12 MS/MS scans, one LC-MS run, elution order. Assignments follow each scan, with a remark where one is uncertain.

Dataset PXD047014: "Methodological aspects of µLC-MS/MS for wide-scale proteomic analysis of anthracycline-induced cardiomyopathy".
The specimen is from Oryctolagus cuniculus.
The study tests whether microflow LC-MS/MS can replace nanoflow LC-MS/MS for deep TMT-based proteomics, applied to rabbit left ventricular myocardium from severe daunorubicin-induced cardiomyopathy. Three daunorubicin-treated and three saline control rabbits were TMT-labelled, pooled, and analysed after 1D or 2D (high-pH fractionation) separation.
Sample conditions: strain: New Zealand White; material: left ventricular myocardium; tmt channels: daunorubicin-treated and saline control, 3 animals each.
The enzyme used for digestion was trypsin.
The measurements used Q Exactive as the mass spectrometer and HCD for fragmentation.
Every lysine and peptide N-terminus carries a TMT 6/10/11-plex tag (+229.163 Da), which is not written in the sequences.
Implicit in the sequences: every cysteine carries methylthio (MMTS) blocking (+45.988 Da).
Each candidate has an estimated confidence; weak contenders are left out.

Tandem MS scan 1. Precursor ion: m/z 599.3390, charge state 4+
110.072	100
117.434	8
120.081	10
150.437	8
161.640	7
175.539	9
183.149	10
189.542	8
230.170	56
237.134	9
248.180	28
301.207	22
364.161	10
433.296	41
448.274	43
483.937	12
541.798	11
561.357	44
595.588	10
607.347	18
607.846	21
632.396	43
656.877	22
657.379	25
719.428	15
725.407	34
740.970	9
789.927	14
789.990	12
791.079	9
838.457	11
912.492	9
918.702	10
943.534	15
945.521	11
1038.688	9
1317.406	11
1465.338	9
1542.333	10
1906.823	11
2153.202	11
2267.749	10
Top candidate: AFLASPEHVNRPINAN[Deamidated]GK
Est. probability: 95%
Could also be: none close
Mods: deamidation on N16
Molecular formula: C101[13C]8H174N28[15N]2O30
Calculated monoisotopic mass: 2393.3221 Da
Peak identities:
m/z 110.072: imm. H
m/z 120.081: imm. F
m/z 230.170: whole tag
m/z 237.134: internal-HV
m/z 301.207: b1
m/z 364.161: internal-PEH
m/z 433.296: y2
m/z 448.274: b2
m/z 483.937: y11^3
m/z 541.798: b8^2
m/z 561.357: b3
m/z 607.347: y9^2
m/z 607.846: y9^2 isotope
m/z 632.396: b4
m/z 656.877: y10^2
m/z 657.379: y10^2 isotope
m/z 719.428: b5
m/z 725.407: y11^2
m/z 789.927: y12^2
m/z 838.457: y13^2
m/z 943.534: y7
m/z 945.521: b7

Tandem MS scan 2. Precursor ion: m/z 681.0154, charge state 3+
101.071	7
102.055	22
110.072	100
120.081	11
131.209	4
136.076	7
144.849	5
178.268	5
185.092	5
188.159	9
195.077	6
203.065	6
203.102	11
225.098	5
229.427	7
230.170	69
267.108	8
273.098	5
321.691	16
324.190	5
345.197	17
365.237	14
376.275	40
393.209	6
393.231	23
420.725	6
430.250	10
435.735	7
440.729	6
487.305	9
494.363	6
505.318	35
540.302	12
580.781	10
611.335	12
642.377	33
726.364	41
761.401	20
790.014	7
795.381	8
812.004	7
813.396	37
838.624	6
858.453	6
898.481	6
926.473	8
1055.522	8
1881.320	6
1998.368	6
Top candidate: YFADSLEQTN[Deamidated]HEK
Est. probability: 90%
Could also be: none close
Mods: deamidation on N10
Molecular formula: C85[13C]8H139N19[15N]2O30
Calculated monoisotopic mass: 2040.0206 Da
Peak identities:
m/z 101.071: imm. Q
m/z 102.055: imm. E
m/z 110.072: imm. H
m/z 120.081: imm. F
m/z 136.076: imm. Y
m/z 203.065: internal-DS
m/z 230.170: whole tag
m/z 267.108: internal-HE
m/z 321.691: y3^2
m/z 365.237: a1
m/z 376.275: y1
m/z 393.231: b1
m/z 420.725: y5-18^2
m/z 487.305: y2-18
m/z 505.318: y2
m/z 540.302: b2
m/z 611.335: b3
m/z 642.377: y3
m/z 726.364: b4
m/z 795.381: b5-18
m/z 813.396: b5
m/z 858.453: y5
m/z 898.481: a6
m/z 926.473: b6
m/z 1055.522: b7

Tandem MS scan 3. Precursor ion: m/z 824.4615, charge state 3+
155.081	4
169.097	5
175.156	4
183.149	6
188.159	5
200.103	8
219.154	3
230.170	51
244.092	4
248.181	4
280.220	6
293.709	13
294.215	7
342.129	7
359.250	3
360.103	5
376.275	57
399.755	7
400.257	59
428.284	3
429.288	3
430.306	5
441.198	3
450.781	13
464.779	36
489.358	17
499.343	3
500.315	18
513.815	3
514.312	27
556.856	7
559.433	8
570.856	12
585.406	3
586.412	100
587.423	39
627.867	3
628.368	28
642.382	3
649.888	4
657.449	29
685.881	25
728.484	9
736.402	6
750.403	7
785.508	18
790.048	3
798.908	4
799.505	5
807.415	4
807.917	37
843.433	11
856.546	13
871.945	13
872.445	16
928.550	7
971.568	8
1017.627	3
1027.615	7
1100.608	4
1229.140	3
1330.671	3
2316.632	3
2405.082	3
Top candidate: KPDEVLDDEDAGAAPLK picked at isotope +1
Est. probability: 99%
Could also be: none close
Mods: only the fixed ones
Molecular formula: C100[13C]12H183N22[15N]3O36
Calculated monoisotopic mass: 2469.3571 Da
Peak identities:
m/z 169.097: internal-AP
m/z 200.103: internal-AGA
m/z 230.170: whole tag
m/z 244.092: internal-DAG
m/z 293.709: y3^2
m/z 294.215: b1^2
m/z 342.129: internal-PDE
m/z 359.250: y1-17
m/z 360.103: internal-DDE
m/z 376.275: y1
m/z 400.257: b3^2
m/z 441.198: internal-PDEV
m/z 464.779: b4^2
m/z 489.358: y2
m/z 514.312: b5^2
m/z 559.433: a1
m/z 570.856: b6^2
m/z 586.412: y3
m/z 587.423: b1
m/z 628.368: b7^2
m/z 657.449: y4
m/z 685.881: b8^2
m/z 728.484: y5
m/z 750.403: b9^2
m/z 785.508: y6
m/z 798.908: b10-18^2
m/z 799.505: b3
m/z 807.917: b10^2
m/z 843.433: b11^2
m/z 856.546: y7
m/z 871.945: b12^2
m/z 872.445: b12^2 isotope
m/z 928.550: b4
m/z 971.568: y8
m/z 1027.615: b5
m/z 1100.608: y9
m/z 1330.671: y11

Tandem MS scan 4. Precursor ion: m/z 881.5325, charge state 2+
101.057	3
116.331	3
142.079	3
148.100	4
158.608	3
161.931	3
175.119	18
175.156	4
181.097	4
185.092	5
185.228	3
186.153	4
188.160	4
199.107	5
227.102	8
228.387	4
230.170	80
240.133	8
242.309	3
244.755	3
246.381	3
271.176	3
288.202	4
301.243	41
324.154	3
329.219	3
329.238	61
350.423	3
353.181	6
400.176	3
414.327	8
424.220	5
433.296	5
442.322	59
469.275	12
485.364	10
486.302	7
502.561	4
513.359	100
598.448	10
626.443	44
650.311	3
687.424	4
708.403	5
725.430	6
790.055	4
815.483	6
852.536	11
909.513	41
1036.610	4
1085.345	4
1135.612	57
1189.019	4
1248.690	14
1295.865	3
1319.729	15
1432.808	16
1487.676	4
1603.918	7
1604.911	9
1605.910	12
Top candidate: unknown

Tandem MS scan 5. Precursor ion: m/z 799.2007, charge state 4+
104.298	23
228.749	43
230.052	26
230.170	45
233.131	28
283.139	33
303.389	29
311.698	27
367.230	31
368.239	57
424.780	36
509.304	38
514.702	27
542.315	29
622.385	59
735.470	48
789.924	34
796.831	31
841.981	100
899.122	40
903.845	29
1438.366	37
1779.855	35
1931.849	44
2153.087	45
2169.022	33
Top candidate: HAAILIM[Oxidation]LTDGEPTEGVTDRPQILK picked at isotope +1
Est. probability: 85%
Could also be: none close
Mods: oxidation on M7
Molecular formula: C135[13C]8H240N34[15N]2O43S
Calculated monoisotopic mass: 3191.7630 Da
Peak identities:
m/z 230.170: whole tag
m/z 311.698: b4^2
m/z 367.230: b1
m/z 368.239: b5^2
m/z 424.780: b6^2
m/z 509.304: b3
m/z 622.385: b4
m/z 735.470: b5
m/z 841.981: y13^2

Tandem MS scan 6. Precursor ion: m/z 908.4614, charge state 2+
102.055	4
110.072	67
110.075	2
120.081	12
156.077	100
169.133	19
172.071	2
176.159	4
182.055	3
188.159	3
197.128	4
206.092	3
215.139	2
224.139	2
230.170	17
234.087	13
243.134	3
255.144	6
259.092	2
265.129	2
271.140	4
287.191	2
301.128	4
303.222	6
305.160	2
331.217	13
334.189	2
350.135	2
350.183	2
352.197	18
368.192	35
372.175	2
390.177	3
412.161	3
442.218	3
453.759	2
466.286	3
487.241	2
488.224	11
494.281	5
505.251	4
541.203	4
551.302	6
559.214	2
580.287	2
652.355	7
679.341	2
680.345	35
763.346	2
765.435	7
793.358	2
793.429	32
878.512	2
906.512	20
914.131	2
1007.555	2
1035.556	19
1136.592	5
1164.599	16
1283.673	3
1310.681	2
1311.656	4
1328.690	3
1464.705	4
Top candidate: TYGEILEEFH[Oxidation]PVH
Est. probability: 60%
Could also be: TYGEILEEFHP[Oxidation]VH (15%)
Peak identities (best match):
m/z 102.055: imm. E
m/z 110.072: imm. H
m/z 120.081: imm. F
m/z 156.077: y1
m/z 169.133: internal-PV-28
m/z 197.128: internal-PV
m/z 215.139: internal-EI-28
m/z 230.170: whole tag
m/z 243.134: internal-EI
m/z 255.144: y2
m/z 259.092: internal-EE
m/z 301.128: internal-FH[Oxidation]
m/z 303.222: a1
m/z 331.217: b1
m/z 334.189: y3-18
m/z 350.135: internal-YGE
m/z 350.183: internal-H[Oxidation]PV
m/z 352.197: y3
m/z 372.175: internal-LEE
m/z 466.286: a2
m/z 487.241: y4-18
m/z 494.281: b2
m/z 505.251: y4
m/z 551.302: b3
m/z 559.214: internal-EEFH[Oxidation]
m/z 680.345: b4
m/z 763.346: y6-18
m/z 765.435: a5
m/z 793.429: b5
m/z 878.512: a6
m/z 906.512: b6
m/z 1007.555: a7
m/z 1035.556: b7
m/z 1164.599: b8
m/z 1283.673: a9
m/z 1311.656: b9

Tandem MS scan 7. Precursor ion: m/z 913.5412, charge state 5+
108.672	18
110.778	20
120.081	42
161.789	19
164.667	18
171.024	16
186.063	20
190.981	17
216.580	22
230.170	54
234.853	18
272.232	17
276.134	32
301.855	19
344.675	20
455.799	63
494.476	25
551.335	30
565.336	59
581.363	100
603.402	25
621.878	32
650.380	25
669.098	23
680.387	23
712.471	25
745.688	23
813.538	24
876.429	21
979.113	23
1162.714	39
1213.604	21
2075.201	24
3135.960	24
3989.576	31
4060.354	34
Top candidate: VKAENEIGVGEPSLPSRPVVAKDPIEPPGPPINLK picked at isotope +3
Est. probability: 60%
Could also be: none close
Peak identities:
m/z 230.170: whole tag
m/z 455.799: y6^2
m/z 565.336: b6^2
m/z 581.363: y9^2
m/z 603.402: y3
m/z 621.878: b7^2
m/z 650.380: b8^2
m/z 813.538: y5

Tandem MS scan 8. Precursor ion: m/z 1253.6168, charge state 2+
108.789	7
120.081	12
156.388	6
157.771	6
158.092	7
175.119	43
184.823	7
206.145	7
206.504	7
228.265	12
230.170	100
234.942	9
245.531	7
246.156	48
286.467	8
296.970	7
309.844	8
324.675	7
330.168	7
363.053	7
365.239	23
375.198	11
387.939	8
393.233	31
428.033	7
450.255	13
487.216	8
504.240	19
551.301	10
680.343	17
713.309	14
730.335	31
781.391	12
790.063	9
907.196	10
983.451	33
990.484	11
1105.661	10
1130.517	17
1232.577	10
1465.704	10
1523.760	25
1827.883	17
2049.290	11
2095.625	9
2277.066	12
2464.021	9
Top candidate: YGTETSN[Deamidated]FTVSVFIPEEEAR
Est. probability: 90%
Could also be: none close
Mods: deamidation on N7
Molecular formula: C109[13C]4H169N24[15N]O39
Calculated monoisotopic mass: 2505.2114 Da
Peak identities:
m/z 120.081: imm. F
m/z 158.092: y1-17
m/z 175.119: y1
m/z 230.170: whole tag
m/z 246.156: y2
m/z 365.239: a1
m/z 375.198: y3
m/z 393.233: b1
m/z 450.255: b2
m/z 487.216: y4-17
m/z 504.240: y4
m/z 551.301: b3
m/z 680.343: b4
m/z 713.309: y6-17
m/z 730.335: y6
m/z 781.391: b5
m/z 983.451: b7
m/z 990.484: y8
m/z 1130.517: b8
m/z 1523.760: y13

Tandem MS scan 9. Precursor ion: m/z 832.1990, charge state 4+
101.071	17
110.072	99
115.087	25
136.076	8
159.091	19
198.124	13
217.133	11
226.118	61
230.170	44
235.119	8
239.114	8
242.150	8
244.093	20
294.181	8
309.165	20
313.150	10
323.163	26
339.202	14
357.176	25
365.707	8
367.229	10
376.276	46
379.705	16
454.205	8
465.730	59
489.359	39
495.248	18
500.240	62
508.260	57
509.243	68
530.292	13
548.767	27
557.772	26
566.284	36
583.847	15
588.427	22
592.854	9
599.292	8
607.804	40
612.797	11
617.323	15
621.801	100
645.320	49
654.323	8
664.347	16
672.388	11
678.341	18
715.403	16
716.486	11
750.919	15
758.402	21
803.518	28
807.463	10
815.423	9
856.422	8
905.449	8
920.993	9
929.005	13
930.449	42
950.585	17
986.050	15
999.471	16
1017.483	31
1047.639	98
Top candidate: YDHLGDSPQILQDIASGTHPFSQVLK picked at isotope +1
Est. probability: 99%
Could also be: none close
Mods: only the fixed ones
Molecular formula: C144[13C]8H236N36[15N]2O45
Calculated monoisotopic mass: 3323.7556 Da
Peak identities:
m/z 101.071: imm. Q
m/z 110.072: imm. H
m/z 136.076: imm. Y
m/z 198.124: internal-PQ-28
m/z 226.118: internal-PQ
m/z 230.170: whole tag
m/z 235.119: internal-HP
m/z 239.114: internal-TH
m/z 242.150: internal-QI
m/z 244.093: internal-QD
m/z 313.150: internal-SPQ
m/z 323.163: b3^2
m/z 339.202: internal-PQI
m/z 357.176: internal-LQD
m/z 376.276: y1
m/z 379.705: b4^2
m/z 465.730: b6^2
m/z 489.359: y2
m/z 500.240: b7-18^2
m/z 508.260: b2
m/z 509.243: b7^2
m/z 548.767: b8-18^2
m/z 557.772: b8^2
m/z 583.847: y8-18^2
m/z 588.427: y3
m/z 592.854: y8^2
m/z 612.797: b9-18^2
m/z 617.323: a3
m/z 621.801: b9^2
m/z 645.320: b3
m/z 678.341: b10^2
m/z 715.403: y11^2
m/z 716.486: y4
m/z 750.919: y12^2
m/z 758.402: b4
m/z 803.518: y5
m/z 807.463: y13^2
m/z 815.423: b5
m/z 856.422: b13^2
m/z 929.005: y15^2
m/z 930.449: b6
m/z 950.585: y6
m/z 999.471: b7-18
m/z 1017.483: b7
m/z 1047.639: y7

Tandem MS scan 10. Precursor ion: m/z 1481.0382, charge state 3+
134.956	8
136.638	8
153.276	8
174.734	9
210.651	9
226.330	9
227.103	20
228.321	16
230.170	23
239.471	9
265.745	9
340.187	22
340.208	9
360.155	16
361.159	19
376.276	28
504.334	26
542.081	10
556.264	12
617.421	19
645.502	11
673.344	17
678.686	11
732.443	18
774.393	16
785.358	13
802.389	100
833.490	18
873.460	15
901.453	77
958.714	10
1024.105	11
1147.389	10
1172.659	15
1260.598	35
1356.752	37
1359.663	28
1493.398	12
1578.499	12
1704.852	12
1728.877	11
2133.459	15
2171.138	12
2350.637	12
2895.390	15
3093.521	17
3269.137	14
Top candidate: NSNQEVPFDVPELWCEDEAGSLSSSSPSPLETDIQK picked at isotope +2
Est. probability: 90%
Could also be: none close
Mods: only the fixed ones
Molecular formula: C185[13C]8H298N44[15N]2O69S2
Calculated monoisotopic mass: 4438.0874 Da
Peak identities:
m/z 227.103: internal-PE
m/z 230.170: whole tag
m/z 340.187: internal-PEL
m/z 360.155: internal-PFD
m/z 376.276: y1
m/z 504.334: y2
m/z 617.421: y3
m/z 673.344: b4
m/z 732.443: y4
m/z 774.393: a5
m/z 785.358: b5-17
m/z 802.389: b5
m/z 833.490: y5
m/z 873.460: a6
m/z 901.453: b6
m/z 1172.659: y8
m/z 1260.598: b9
m/z 1356.752: y10
m/z 1359.663: b10
m/z 1704.852: y14

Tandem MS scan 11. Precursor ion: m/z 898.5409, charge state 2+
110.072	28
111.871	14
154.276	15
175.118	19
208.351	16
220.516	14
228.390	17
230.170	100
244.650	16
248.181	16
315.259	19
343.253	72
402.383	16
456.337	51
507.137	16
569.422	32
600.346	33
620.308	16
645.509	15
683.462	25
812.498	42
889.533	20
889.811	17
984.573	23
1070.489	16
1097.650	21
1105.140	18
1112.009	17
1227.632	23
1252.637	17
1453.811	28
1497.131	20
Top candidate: LLINWDLVGPLASR
Est. probability: 99%
Could also be: none close
Mods: only the fixed ones
Molecular formula: C81[13C]4H139N20[15N]O21
Calculated monoisotopic mass: 1795.0559 Da
Peak identities:
m/z 175.118: y1
m/z 230.170: whole tag
m/z 315.259: a1
m/z 343.253: b1
m/z 456.337: b2
m/z 569.422: b3
m/z 600.346: y6
m/z 683.462: b4
m/z 812.498: y8
m/z 889.533: prec-18^2
m/z 984.573: b6
m/z 1097.650: b7
m/z 1453.811: y13

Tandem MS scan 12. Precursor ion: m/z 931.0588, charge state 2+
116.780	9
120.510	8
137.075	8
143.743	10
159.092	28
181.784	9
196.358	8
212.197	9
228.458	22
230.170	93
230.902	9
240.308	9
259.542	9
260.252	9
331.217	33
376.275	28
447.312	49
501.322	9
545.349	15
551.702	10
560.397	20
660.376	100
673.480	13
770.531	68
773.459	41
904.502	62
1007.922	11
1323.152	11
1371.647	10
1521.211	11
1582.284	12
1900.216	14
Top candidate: TLTDIMWPLIAK picked at isotope +1
Est. probability: 99%
Could also be: none close
Mods: only the fixed ones
Molecular formula: C82[13C]8H148N16[15N]2O21S
Calculated monoisotopic mass: 1859.0996 Da
Peak identities:
m/z 159.092: imm. W
m/z 230.170: whole tag
m/z 331.217: b1
m/z 376.275: y1
m/z 447.312: y2
m/z 545.349: b3
m/z 560.397: y3
m/z 660.376: b4
m/z 673.480: y4
m/z 770.531: y5
m/z 773.459: b5
m/z 904.502: b6